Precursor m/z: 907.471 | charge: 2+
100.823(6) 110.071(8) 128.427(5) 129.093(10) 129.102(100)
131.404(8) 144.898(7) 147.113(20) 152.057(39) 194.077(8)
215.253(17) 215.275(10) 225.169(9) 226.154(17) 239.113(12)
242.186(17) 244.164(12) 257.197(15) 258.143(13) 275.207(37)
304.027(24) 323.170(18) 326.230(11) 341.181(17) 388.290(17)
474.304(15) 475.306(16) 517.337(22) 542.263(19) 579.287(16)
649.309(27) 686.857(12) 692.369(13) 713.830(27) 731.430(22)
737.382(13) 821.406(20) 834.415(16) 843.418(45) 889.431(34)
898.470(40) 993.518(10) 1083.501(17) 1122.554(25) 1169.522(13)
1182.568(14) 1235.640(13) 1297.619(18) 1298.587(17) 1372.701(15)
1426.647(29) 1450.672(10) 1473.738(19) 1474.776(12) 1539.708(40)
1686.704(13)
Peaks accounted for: 129.102 (y1-H2O); 843.418 (y14 2+); 1539.708 (b13); 898.470 (prec-H2O 2+); 275.207 (y2); 1426.647 (b12); 649.309 (b11 2+); 713.830 (b12 2+); 1122.554 (y9); 517.337 (y4); 731.430 (y6); 147.113 (y1); 821.406 (b7); 542.263 (b9 2+); 1473.738 (y12); 323.170 (b3-H2O); 1297.619 (b11); 1083.501 (b9); 388.290 (y3); 341.181 (b3); 242.186 (internal LK); 226.154 (b2); 579.287 (b5); 834.415 (b14 2+); 257.197 (y2-H2O); 1372.701 (y11); 1182.568 (b10); 1235.640 (y10); 692.369 (b6); 737.382 (y12 2+); 686.857 (y11 2+); 239.113 (internal TH); 993.518 (y8); 110.071 (immonium H)
Best match: KPDTHLEFDVDELKK
Conf.: very high
Next best: none close
Modifications: none; Molecular formula: C81H128N20O27; Share of listed intensity explained: 71%; Bond coverage: 13 of 14; Protein match: Arginine--tRNA ligase (argS, A0ABN0B8T1); Species: Helicobacter cinaedi; Neutral mass: 1812.927 Da

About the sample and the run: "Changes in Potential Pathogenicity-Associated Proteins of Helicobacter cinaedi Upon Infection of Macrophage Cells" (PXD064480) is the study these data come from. Organism: Helicobacter cinaedi CCUG 18818 = ATCC BAA-847. Conditions of this sample: strain: ATCC BAA-847. Digestion enzyme: trypsin. The mass spectrometer used for acquisition was Q Exactive HF.